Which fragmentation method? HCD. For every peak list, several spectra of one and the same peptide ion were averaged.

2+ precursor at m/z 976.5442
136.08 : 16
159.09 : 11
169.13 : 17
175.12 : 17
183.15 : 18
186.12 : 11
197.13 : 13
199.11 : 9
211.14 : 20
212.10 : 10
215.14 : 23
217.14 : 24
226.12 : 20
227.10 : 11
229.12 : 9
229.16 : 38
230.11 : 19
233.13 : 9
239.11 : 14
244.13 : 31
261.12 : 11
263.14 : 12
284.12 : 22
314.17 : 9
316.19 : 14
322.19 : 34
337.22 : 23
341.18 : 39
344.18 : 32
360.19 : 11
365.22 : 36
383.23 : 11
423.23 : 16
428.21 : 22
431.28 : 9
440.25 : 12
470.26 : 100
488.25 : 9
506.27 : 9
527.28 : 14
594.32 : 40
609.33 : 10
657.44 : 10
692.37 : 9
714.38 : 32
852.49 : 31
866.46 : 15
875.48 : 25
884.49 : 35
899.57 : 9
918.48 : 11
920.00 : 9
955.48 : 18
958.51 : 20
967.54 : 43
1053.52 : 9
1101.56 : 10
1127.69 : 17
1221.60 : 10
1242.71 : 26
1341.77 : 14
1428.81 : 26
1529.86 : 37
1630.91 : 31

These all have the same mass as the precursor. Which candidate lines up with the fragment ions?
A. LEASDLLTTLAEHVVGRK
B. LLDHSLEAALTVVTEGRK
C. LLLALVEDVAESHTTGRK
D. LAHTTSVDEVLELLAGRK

D, peptide LAHTTSVDEVLELLAGRK.

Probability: 99%
Fragment ions: precursor-H2O++ (967.54) | y14+ (1529.86) | y16++ (884.49) | b3+ (322.19) | y15+ (1630.91) | y13+ (1428.81) | y11+ (1242.71) | y16-H2O++ (875.48) | y10+ (1127.69) | b4+ (423.23) | y12+ (1341.77) | y6+ (657.44) | y8+ (899.57) | b5-H2O+ (506.27) | y17++ (920.00) | b7-H2O+ (692.37) | y4+ (431.28) | b10+ (1053.52)